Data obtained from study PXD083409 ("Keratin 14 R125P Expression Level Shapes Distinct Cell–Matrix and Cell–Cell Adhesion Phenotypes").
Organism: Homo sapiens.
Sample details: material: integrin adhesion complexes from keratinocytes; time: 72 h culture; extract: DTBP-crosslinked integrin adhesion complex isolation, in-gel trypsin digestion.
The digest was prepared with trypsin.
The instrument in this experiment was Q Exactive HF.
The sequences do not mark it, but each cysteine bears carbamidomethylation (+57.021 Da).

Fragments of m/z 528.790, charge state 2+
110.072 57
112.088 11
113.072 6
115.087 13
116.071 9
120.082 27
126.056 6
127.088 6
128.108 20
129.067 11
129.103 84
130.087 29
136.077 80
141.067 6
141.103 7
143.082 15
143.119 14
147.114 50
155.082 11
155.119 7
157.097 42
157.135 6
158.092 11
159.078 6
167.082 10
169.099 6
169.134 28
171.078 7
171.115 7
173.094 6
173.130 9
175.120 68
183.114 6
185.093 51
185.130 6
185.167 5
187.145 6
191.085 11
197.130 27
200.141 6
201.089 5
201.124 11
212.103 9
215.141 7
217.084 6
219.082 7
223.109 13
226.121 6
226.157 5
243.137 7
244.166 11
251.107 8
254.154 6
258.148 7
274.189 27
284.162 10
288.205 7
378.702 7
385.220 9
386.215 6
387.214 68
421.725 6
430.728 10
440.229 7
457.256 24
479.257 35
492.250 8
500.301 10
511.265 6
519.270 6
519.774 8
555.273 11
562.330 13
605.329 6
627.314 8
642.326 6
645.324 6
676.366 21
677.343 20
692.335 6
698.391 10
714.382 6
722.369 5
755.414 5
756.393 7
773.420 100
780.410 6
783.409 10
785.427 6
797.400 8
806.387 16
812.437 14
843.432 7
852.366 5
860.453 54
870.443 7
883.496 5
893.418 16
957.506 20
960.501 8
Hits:
1. VPSPNSTNLK, probability 99%
Molecular formula: C45H77N13O16
Theoretical neutral mass: 1055.5611 Da
Matched intensity: 37%
Backbone bonds with an ion: 5 of 9
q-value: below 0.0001
Protein match: Protein GPR15LG (GPR15LG, Q6UWK7)
Species: Homo sapiens
Order not fixed by the main ion series: N5-L9
Identified fragments: y1-H2O (129.10), y1-NH3 (130.09), y1 (147.11), a2 (169.13), b2 (197.13), b3 (284.16), y7-NH3 2+ (378.70), y7 2+ (387.21), y8-H2O 2+ (421.73), y8 2+ (430.73), y9 2+ (479.26), PNSTNL internal (627.31), y6 (676.37), y7-H2O (755.41), y7-NH3 (756.39), y7 (773.42), y8-NH3 (843.43), y8 (860.45), y9 (957.51)